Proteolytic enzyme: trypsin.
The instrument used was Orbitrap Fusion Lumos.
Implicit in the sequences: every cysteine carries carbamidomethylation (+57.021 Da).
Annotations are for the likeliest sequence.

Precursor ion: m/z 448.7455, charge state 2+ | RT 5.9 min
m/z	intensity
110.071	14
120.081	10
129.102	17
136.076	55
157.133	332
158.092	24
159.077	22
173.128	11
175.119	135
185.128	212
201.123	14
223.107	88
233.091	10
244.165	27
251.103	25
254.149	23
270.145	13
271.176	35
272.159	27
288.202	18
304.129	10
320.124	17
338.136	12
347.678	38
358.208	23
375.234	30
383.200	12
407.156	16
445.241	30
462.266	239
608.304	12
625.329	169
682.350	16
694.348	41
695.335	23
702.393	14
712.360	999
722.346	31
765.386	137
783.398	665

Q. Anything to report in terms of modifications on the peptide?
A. None.

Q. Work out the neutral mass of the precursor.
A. A neutral mass of 895.476 Da follows from (m/z − 1.00728) × 2.

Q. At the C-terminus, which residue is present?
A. That is arginine (R).

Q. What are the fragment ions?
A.
* 712.360 = y6+
* 783.398 = y7+
* 157.133 = a2+
* 462.266 = y4+
* 185.128 = b2+
* 625.329 = y5+
* 765.386 = y7-H2O+
* 175.119 = y1+
* 223.107 = internal SY-CO
* 136.076 = immonium Y
* 694.348 = y6-H2O+
* 347.678 = y6-H2O++
* 271.176 = y2-NH3+
* 375.234 = y3+
* 445.241 = y4-NH3+
* 244.165 = a3+
* 272.159 = b3+
* 251.103 = internal SY
* 158.092 = y1-NH3+
* 254.149 = b3-H2O+
* 358.208 = y3-NH3+
* 695.335 = y6-NH3+
* 159.077 = internal AS
* 288.202 = y2+
* 320.124 = internal SYS-H2O
* 201.123 = internal SL
* 383.200 = y7-H2O++
* 608.304 = y5-NH3+
* 338.136 = internal SYS
* 173.128 = internal SL-CO
* 233.091 = internal SY-H2O

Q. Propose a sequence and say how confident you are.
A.
* IASYSSLR, almost certain

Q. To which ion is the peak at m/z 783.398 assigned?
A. The ion y7+ accounts for m/z 783.398: the last 7 residues (ASYSSLR), charge 1+.

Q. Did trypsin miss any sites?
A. None were missed.

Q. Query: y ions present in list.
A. y1, y2, y3, y4, y5, y6 and y7.